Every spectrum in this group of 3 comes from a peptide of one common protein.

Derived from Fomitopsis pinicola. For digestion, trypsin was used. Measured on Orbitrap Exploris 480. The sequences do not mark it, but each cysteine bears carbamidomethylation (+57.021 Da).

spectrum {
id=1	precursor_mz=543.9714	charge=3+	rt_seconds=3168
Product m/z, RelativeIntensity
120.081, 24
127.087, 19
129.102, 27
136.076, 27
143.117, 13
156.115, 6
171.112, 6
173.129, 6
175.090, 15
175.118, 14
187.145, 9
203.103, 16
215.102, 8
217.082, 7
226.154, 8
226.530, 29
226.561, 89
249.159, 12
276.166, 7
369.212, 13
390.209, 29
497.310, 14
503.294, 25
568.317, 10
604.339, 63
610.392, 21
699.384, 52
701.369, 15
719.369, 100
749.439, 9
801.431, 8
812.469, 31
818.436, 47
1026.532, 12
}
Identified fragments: 143.117 = LG-28 internal, 171.112 = LG internal, 175.090 = a2, 175.118 = y1, 215.102 = VD internal, 217.082 = DT internal, 226.154 = KP internal, 276.166 = y2, 369.212 = PTLG internal, 390.209 = y3, 503.294 = y4, 604.339 = y5, 699.384 = b7, 719.369 = y6, 812.469 = b8, 818.436 = y7
Proposed peptide: AMKPTLGIVDTINTR
Estimated probability: 99%

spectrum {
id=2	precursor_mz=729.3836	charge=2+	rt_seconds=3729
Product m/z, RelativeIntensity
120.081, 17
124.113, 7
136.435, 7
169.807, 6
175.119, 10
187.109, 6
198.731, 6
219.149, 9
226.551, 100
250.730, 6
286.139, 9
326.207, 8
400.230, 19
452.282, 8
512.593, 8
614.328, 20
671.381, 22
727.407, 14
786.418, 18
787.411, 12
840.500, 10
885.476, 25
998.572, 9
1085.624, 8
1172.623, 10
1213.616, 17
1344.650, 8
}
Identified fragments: 175.119 = y1, 286.139 = b3, 400.230 = y3, 671.381 = y6, 786.418 = y7, 885.476 = y8, 998.572 = y9, 1172.623 = y11
Proposed peptide: ADVSSLVDGTIPQR
Estimated probability: 99%

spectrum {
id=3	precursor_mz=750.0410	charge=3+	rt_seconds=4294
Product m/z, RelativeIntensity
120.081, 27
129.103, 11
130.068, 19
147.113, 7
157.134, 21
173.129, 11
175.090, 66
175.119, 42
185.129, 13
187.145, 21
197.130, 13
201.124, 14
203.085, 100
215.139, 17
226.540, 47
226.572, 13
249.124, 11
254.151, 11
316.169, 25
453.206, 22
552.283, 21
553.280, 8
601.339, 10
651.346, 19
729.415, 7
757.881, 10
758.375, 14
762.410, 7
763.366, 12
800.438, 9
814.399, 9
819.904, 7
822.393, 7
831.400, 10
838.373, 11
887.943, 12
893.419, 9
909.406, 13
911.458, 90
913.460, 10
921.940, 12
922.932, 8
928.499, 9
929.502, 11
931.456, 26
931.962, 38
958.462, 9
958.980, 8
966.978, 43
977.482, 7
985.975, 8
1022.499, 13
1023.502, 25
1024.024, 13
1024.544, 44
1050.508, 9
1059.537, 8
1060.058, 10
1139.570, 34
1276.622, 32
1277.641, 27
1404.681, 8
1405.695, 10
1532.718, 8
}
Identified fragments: 157.134 = AI-28 internal, 173.129 = SL-28 internal, 175.090 = a2, 175.119 = y1, 185.129 = AI internal, 201.124 = SL internal, 203.085 = b2, 316.169 = b3, 453.206 = y3, 552.283 = y4, 651.346 = y5, 757.881 = y12-18^2, 758.375 = y12-17^2, 814.399 = y6, 822.393 = y13-18^2, 831.400 = y13^2, 887.943 = y14^2, 911.458 = y7, 922.932 = y15-17^2, 931.456 = y15^2, 931.962 = y15^2 isotope, 958.462 = y16-17^2, 966.978 = y16^2, 1023.502 = y17^2, 1024.544 = y8, 1050.508 = y18-17^2, 1139.570 = y9, 1276.622 = y10, 1404.681 = y11, 1405.695 = y11 isotope
Proposed peptide: MAIASLEQQHDLPYVVYDR
Estimated probability: 99%

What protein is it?
Uncharacterized protein (FOMPIDRAFT_1022658, S8ECR4, Fomitopsis schrenkii).

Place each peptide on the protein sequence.
MAIASLEQQHDLPYVVYDR (106-124), AMKPTLGIVDTINTR (230-244), ADVSSLVDGTIPQR (452-465).

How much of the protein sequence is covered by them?
48 out of 496 residues (10%).